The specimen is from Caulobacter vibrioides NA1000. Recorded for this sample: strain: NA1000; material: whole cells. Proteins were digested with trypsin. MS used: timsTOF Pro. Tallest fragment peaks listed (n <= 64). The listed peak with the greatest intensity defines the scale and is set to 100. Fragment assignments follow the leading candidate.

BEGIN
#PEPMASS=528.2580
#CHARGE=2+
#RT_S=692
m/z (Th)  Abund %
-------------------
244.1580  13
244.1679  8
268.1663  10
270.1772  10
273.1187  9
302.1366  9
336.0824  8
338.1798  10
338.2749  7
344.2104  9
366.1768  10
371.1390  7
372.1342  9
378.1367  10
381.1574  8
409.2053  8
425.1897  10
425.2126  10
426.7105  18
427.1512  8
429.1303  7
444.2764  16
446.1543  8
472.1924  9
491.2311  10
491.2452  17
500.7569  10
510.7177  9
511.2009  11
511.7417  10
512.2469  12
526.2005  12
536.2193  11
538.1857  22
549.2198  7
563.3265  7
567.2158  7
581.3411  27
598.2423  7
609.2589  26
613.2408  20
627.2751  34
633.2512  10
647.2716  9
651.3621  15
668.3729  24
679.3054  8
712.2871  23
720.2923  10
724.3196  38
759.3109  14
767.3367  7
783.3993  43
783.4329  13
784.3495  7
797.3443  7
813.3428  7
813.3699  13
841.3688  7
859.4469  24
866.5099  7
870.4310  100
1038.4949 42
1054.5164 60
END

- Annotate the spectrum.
  870.4310 → y(8)
783.3993 → y(7)
581.3411 → y(5)
668.3729 → y(6)
426.7105 → y(8)-H2O^2
338.1798 → internal SHL
425.2126 → internal SHLS
491.2311 → y(9)-NH3^2
273.1187 → b(3)
244.1679 → y(2)
563.3265 → y(5)-H2O

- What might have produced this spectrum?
  GQSDSHLSPK - high, 99%

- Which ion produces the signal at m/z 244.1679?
  The ion observed at m/z 244.1679 is y(2). It represents the last 2 residues (PK), charge 1+.